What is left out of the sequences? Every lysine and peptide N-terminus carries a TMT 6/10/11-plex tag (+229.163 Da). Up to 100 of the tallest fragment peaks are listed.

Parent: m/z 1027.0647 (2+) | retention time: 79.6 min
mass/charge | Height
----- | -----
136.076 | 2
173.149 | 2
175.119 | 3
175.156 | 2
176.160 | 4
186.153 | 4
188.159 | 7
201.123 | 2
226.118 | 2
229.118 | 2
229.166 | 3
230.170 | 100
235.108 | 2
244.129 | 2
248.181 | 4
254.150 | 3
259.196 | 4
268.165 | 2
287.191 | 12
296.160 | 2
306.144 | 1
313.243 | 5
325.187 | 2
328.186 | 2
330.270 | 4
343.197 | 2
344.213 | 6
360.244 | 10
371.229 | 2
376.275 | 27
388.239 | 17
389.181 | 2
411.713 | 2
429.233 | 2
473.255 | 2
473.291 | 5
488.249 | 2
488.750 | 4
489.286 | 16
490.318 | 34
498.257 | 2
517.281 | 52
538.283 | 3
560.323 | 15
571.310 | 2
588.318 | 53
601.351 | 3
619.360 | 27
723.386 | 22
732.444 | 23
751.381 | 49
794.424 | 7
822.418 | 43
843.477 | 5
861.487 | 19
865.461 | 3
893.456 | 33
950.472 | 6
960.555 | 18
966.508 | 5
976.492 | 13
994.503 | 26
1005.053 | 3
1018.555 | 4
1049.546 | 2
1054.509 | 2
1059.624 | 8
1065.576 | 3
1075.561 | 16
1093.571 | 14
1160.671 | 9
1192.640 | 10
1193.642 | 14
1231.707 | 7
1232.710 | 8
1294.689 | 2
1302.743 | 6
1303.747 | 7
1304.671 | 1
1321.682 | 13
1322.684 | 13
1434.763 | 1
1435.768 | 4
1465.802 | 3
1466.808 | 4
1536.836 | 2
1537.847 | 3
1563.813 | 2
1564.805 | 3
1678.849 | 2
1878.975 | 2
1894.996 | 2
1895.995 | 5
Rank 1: GTEAYAATVVEIENK
Reliability: 99%
Modified residues: only the fixed ones | Elemental formula: C85[13C]8H151N19[15N]2O30 | Monoisotopic mass: 2052.1145 Da | Explained intensity: 89% | Backbone bonds with an ion: 14 of 14 | Protein: Serine protease inhibitor 27A (Spn27A, Q9V3N1) | Species: Drosophila melanogaster | Measured neutral mass: 2052.115 Da | Stretches of unproven order: none
Assignments: 376.275 = y1 | 490.318 = y2 | 619.360 = y3 | 732.444 = y4 | 861.487 = y5 | 960.555 = y6 | 1059.624 = y7 | 1160.671 = y8 | 1231.707 = y9 | 1302.743 = y10 | 1465.802 = y11 | 1536.836 = y12 | 287.191 = b1 | 388.239 = b2 | 517.281 = b3 | 588.318 = b4 | 751.381 = b5 | 822.418 = b6 | 893.456 = b7 | 994.503 = b8 | 1093.571 = b9 | 1192.640 = b10 | 1321.682 = b11 | 1434.763 = b12 | 1563.813 = b13 | 473.291 = y2-NH3 | 601.351 = y3-H2O | 843.477 = y5-H2O | 976.492 = b8-H2O | 1075.561 = b9-H2O | 259.196 = a1 | 360.244 = a2 | 489.286 = a3 | 560.323 = a4 | 723.386 = a5 | 794.424 = a6 | 865.461 = a7 | 966.508 = a8 | 1065.576 = a9 | 1018.555 = precursor-NH3++ | 201.123 = internal-TV | 226.118 = internal-AAT-H2O | 229.118 = internal-VE | 235.108 = internal-AY | 244.129 = internal-AAT | 306.144 = internal-AYA | 328.186 = internal-VVE | 343.197 = internal-AATV | 371.229 = internal-ATVV | 429.233 = internal-TVVE | 136.076 = imm(Y) | 230.170 = whole tag | 1193.642 = b10 13C | 1232.710 = y9 13C | 1303.747 = y10 13C | 1322.684 = b11 13C | 1466.808 = y11 13C | 1537.847 = y12 13C | 1564.805 = b13 13C

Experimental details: Source organism: Drosophila melanogaster. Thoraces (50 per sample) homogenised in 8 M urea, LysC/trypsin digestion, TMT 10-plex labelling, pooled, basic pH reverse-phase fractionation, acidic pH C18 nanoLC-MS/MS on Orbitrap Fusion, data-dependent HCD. Sample details: run type: fraction series; strain: w1118; material: thorax (skeletal muscle), male; mixed conditions: age 1 week and 8 weeks; fraction: 8. Enzyme: trypsin. The mass spectrometer used was Orbitrap Fusion, with HCD as the fragmentation method.